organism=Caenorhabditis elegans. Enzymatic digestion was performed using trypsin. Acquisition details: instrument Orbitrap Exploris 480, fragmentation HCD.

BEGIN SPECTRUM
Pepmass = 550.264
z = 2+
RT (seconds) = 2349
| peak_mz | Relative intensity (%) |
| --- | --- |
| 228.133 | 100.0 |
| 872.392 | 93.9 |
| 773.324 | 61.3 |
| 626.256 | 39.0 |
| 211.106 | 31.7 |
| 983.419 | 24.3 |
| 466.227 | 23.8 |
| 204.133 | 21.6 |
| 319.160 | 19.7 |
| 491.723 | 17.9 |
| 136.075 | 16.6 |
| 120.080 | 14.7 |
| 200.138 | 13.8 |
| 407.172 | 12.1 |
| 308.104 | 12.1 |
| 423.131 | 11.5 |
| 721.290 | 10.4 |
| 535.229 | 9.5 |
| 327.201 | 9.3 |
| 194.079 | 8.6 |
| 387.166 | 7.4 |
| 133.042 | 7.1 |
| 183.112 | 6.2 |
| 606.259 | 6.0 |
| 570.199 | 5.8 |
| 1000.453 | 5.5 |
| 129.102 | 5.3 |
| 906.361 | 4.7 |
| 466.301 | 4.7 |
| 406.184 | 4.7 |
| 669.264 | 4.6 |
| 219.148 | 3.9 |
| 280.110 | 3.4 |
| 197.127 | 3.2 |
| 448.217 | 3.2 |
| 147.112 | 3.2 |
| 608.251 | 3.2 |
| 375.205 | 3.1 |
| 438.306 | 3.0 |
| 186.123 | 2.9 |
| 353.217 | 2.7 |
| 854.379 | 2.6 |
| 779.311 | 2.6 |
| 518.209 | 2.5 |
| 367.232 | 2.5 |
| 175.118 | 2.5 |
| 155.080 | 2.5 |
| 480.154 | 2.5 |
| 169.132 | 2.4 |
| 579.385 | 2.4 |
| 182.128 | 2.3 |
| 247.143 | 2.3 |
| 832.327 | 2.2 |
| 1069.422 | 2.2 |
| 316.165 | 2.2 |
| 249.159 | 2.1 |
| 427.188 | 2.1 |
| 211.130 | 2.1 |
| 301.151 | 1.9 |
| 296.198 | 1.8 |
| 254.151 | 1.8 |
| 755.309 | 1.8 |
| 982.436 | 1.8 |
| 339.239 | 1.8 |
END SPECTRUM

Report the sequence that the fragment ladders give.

At charge 2+, a precursor m/z of 550.264 gives a neutral mass of 1098.513 Da.

Stepping through the y ions from the C-terminus, beginning from water plus a proton (19.018):
y1 147.112: +128.094 = K
y2 204.133: +57.021 = G
y3 319.160: +115.027 = D
y4 466.227: +147.067 = F
y5 626.256: +160.029 = C(+57.02)
y6 773.324: +147.068 = F
y7 872.392: +99.068 = V
y8 1000.453: +128.061 = Q
From the last y ion up to MH+: 99.07 = V

The b ladder begins at 1.007 (a proton) and is read from the N-terminus:
b2 228.133: +227.126 = possibly A + R, or L/I + N, or Q + V
b3 327.201: +99.068 = V

The spectrum matches VQVFC[Carbamidomethyl]FDGK, whose calculated mass is 1098.517 Da.

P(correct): 0.99
Assignments:
b2	228.133
y7	872.392
y6	773.324
y5	626.256
b2-NH3	211.106
y8-NH3	983.419
y4	466.227
y2	204.133
y3	319.160
y8-H2O++	491.723
F immonium	120.080
a2	200.138
int VFC[Carbamidomethyl]	407.172
int FC[Carbamidomethyl]	308.104
int C[Carbamidomethyl]FD	423.131
int QVFC[Carbamidomethyl]	535.229
b3	327.201
y6++	387.166
C(cam) immonium	133.042
int FC[Carbamidomethyl]FD	570.199
y8	1000.453
y1-H2O	129.102
int VF-CO	219.148
int FC[Carbamidomethyl]-CO	280.110
y4-H2O	448.217
y1	147.112
y5-H2O	608.251
y2-H2O	186.123
y7-H2O	854.379
int C[Carbamidomethyl]FDG	480.154
int VF	247.143
y3-H2O	301.151
y6-H2O	755.309
y8-H2O	982.436